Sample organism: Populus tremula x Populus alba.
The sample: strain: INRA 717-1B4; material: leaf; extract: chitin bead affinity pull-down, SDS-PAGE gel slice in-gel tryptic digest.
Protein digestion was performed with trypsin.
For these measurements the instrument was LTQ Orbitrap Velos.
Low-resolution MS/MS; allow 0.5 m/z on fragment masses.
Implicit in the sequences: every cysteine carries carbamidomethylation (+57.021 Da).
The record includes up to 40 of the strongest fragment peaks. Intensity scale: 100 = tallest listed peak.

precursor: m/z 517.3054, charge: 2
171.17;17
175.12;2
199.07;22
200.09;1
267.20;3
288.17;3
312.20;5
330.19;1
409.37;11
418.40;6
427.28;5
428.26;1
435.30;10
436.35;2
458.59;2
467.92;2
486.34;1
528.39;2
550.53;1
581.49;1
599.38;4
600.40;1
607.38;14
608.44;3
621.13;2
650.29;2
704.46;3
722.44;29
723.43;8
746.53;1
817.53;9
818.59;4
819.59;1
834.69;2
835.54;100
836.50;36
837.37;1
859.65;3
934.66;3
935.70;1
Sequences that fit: {"VVLDTAFLR": "50%", "VVLDTAFIR": "50%"}
Interpreted peaks under the best match:
171.17;17 a2
175.12;2 y1
199.07;22 b2
200.09;1 n/a
267.20;3 n/a
288.17;3 y2
312.20;5 b3
330.19;1 n/a
409.37;11 b4-H2O or y7-H2O++
418.40;6 n/a
427.28;5 b4
428.26;1 b4 isotope
435.30;10 y3
436.35;2 y3 isotope
458.59;2 n/a
467.92;2 y8++
486.34;1 n/a
528.39;2 b5
550.53;1 n/a
581.49;1 n/a
599.38;4 b6
600.40;1 b6 isotope
607.38;14 y5
608.44;3 y5 isotope
621.13;2 n/a
650.29;2 n/a
704.46;3 y6-H2O
722.44;29 y6
723.43;8 y6 isotope
746.53;1 n/a
817.53;9 y7-H2O
818.59;4 y7-H2O isotope
819.59;1 n/a
834.69;2 n/a
835.54;100 y7
836.50;36 y7 isotope
837.37;1 n/a
859.65;3 b8
934.66;3 y8
935.70;1 y8 isotope